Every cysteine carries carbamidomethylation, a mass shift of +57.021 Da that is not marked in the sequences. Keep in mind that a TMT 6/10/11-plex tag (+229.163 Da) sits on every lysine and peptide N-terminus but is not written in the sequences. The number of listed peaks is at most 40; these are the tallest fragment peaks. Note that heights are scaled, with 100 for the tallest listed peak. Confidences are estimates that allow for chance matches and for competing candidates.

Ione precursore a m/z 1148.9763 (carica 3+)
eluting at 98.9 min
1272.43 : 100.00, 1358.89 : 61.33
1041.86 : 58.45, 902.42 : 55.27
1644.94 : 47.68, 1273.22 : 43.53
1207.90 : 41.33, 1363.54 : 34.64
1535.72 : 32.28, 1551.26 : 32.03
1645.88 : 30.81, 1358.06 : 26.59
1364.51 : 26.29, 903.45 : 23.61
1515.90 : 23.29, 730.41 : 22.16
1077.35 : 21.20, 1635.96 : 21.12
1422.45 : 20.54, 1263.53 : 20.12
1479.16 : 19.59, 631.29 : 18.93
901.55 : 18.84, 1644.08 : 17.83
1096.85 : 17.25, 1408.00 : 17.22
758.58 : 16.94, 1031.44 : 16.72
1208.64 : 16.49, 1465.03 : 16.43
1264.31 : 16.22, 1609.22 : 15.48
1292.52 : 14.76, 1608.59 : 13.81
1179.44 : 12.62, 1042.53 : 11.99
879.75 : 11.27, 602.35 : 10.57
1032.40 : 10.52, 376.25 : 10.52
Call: DATNVGDEGGFAPNILENKE[Methyl]GLELLK
Posterior probability: 75%
Other possibilities: DATNVGDEGGFAPNILENKEGLE[Methyl]LLK, probability 5%; DATNVGDEGGFAPNILE[Methyl]NKEGLELLK, probability 5%
Source protein: Alpha-enolase (ENO1, P06733); Measured neutral mass: 3443.907 Da
Explained peaks, taking the likeliest candidate: y1 = 376.25; y3 = 602.35; b4 = 631.29; b5 = 730.41; y9^2+ = 758.58; y11^2+ = 879.75; y6 = 901.55; b7 = 902.42; b7 13C = 903.45; b8 = 1031.44; b8 13C = 1032.40; y14^2+ = 1041.86; y15^2+ = 1077.35; y17^2+ = 1179.44; y18^2+ = 1207.90; y19^2+ = 1272.43; b11 = 1292.52; b22^2+ or y21^2+ = 1358.06; b12 = 1363.54; b12 13C = 1364.51; y22^2+ = 1408.00; b23^2+ = 1422.45; y23^2+ = 1465.03; b24^2+ = 1479.16; y9 = 1515.90; b25^2+ = 1535.72; y25^2+ = 1551.26; y10 = 1644.94; y10 13C = 1645.88

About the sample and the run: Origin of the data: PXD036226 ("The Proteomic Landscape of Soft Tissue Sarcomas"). Source organism: Homo sapiens. Sample details: material: formalin-fixed paraffin-embedded tumour tissue; clinical group: soft tissue sarcoma; mixed: 10 sarcoma patient samples plus pooled reference; fraction: high-pH fraction 05. Protease: trypsin. Acquisition: CID on Orbitrap Fusion Lumos. Fragment tolerance: 0.5 m/z.